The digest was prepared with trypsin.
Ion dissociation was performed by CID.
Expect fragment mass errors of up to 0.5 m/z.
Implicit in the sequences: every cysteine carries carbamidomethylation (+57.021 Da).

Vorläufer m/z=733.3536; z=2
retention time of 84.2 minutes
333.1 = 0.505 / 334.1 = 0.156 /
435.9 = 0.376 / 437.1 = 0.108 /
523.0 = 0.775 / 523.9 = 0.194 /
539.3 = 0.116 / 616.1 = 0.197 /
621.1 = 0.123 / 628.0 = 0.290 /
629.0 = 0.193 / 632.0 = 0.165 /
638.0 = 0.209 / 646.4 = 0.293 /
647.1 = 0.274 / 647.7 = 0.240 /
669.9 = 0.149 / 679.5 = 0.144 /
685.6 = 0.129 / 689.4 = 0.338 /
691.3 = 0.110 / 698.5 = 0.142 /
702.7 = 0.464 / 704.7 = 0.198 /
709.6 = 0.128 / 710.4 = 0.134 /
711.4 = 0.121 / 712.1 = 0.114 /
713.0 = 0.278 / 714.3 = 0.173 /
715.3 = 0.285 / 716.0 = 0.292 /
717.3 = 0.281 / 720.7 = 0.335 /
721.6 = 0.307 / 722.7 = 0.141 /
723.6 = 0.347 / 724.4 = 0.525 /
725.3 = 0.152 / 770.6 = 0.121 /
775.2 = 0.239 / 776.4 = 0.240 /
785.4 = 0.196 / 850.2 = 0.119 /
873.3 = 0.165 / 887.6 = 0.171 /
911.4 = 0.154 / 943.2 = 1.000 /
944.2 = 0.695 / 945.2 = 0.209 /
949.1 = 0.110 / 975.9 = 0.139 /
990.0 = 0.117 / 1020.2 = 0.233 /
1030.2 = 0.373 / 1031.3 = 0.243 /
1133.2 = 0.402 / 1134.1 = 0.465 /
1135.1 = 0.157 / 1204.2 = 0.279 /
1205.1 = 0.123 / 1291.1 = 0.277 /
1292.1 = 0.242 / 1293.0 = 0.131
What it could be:
1. [+42.0106]-MDFSPLTDAIASR (99%)
Elemental formula: C63H100N16O22S
Error: +0.5 ppm
Share of listed intensity explained: 41%
Bond coverage: 8 of 12
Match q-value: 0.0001
Residues whose order the peaks leave open: M1-F3, P5-T7
Fragment matches:
y3 333.1
b3 435.9
b3 13C 437.1
b4 523.0
b4 13C 523.9
y6 632.0
prec-H2O++ 724.4
y9 943.2
y9 13C 944.2
b8 949.1
b9 1020.2
y10 1030.2
y10 13C 1031.3
b10 1133.2
b11 1204.2
b11 13C 1205.1
b12 1291.1
b12 13C 1292.1